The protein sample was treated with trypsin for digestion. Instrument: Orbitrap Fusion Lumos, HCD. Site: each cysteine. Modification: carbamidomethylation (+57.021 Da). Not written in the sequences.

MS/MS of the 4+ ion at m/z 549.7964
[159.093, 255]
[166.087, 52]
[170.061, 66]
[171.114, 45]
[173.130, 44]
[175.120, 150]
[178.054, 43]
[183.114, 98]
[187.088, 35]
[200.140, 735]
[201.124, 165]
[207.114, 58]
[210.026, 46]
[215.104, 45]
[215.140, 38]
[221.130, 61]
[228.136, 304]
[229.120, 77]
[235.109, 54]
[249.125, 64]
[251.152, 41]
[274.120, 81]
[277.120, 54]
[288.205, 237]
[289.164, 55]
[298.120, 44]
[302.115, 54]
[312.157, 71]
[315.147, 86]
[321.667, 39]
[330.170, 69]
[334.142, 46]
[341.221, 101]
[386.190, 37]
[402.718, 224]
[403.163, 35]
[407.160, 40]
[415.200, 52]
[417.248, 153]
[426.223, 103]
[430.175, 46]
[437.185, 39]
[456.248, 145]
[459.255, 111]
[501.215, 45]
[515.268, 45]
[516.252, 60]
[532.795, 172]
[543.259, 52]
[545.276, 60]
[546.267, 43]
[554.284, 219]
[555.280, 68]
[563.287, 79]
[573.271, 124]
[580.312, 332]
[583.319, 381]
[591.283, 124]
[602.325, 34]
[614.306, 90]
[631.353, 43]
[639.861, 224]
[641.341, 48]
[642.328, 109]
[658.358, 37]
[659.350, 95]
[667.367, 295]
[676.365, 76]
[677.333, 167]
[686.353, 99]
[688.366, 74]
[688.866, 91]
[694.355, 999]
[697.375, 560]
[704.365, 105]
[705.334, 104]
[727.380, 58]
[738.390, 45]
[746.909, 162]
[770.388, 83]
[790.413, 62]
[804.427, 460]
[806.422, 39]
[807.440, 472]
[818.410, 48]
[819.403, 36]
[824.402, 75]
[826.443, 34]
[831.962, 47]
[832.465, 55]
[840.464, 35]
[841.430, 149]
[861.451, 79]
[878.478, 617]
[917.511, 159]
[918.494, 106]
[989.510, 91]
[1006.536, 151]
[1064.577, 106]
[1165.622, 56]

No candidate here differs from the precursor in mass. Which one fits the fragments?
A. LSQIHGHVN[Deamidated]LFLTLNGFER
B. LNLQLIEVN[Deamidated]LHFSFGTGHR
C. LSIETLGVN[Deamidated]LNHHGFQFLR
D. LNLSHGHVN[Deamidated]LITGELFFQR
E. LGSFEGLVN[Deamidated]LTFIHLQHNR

Answer E: LGSFEGLVN[Deamidated]LTFIHLQHNR. How many b and y ions does each candidate match? 2 for A, 3 for B, 5 for C, 3 for D and 20 for E.

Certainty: 99%
Peak identities:
171.11 → b2
175.12 → y1
289.16 → y2
312.16 → N[Deamidated]LT-H2O internal
330.17 → N[Deamidated]LT internal
334.14 → FEG internal
402.72 → y6++
426.22 → y3
459.26 → y7++
516.25 → b5-H2O
532.80 → y8++
554.28 → y4
563.29 → a6
573.27 → b6-H2O
583.32 → y9++
591.28 → b6
631.35 → y10-NH3++
639.86 → y10++
667.37 → y5
676.37 → a7
686.35 → b7-H2O
688.37 → y11-H2O++
688.87 → y11-NH3++
697.38 → y11++
704.37 → b7
738.39 → y12-NH3++
746.91 → y12++
804.43 → y6
831.96 → y14++
832.47 → y14++ M+1
917.51 → y7
1064.58 → y8
1165.62 → y9